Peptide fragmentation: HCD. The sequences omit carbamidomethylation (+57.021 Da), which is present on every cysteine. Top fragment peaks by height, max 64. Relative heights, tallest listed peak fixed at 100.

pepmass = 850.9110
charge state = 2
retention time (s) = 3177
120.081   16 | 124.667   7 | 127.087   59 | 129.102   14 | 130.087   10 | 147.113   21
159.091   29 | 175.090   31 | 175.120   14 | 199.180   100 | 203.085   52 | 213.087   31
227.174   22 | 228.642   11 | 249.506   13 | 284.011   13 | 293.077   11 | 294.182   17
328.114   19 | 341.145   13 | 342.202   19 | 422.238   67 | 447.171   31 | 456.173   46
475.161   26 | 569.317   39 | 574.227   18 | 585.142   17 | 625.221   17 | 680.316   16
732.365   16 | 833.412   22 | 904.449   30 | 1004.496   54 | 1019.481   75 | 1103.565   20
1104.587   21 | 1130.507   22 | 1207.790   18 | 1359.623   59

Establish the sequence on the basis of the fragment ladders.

With m/z 850.9110 and charge 2+, the precursor has a neutral mass of 1699.807 Da.

y ions: C-terminus first, starting mass water plus a proton (19.018):
y1 147.113: +128.095 = K
y2 294.182: +147.069 = F
y ion 422.238: +128.056 = possibly Q, or A + G (order not shown)
y ion 569.317: +147.079 = F
y ion 732.365: +163.048 = Y
y ion 833.412: +101.047 = T
y ion 904.449: +71.037 = A
y ion 1019.481: +115.032 = D
y ion 1359.623: +340.142 = an unread stretch
End of the y ladder to MH+: 341.19 = an unread stretch

Here is the b series, read from the N-terminus and starting from a proton (1.007):
b2 227.174: +226.167 = perhaps L/I + L/I
b3 342.202: +115.028 = D

What the steps support is <226.167>D<340.142>DATYF<128.056>FK; they leave the rest open.

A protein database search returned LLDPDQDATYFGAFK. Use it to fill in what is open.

226.167: LL, 226.168 by calculation
340.142: PDQ, 340.138 by calculation
128.056: GA, 128.059 by calculation
Whole peptide: calculated 1699.809 Da, measured 1699.807.

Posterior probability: 99%
Annotated peaks: 120.08 imm(F), 129.10 y1-H2O, 130.09 y1-NH3, 147.11 y1, 199.18 a2, 213.09 int(DP), 227.17 b2, 294.18 y2, 328.11 int(DPD), 341.15 int(PDQ), 342.20 b3, 422.24 y4, 456.17 int(DPDQ), 569.32 y5, 680.32 y12++, 732.37 y6, 833.41 y7, 904.45 y8, 1019.48 y9, 1130.51 y10-NH3, 1359.62 y12